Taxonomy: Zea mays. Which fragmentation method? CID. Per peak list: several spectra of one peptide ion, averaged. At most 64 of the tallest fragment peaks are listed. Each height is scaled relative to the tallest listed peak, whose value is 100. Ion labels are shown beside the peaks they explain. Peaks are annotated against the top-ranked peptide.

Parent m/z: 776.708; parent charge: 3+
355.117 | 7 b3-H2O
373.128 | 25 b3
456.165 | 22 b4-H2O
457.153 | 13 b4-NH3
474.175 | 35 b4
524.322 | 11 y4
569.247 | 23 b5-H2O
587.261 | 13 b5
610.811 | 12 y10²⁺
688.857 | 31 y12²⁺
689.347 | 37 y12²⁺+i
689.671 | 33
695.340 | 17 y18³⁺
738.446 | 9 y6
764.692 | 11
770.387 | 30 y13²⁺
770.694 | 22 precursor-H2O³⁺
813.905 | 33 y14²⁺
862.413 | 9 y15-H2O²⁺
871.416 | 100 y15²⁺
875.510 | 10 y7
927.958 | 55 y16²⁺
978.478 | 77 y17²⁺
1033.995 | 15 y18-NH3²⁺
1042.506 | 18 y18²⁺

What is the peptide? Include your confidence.
DEQTLDSYGVETDHTIHLVR (0.99)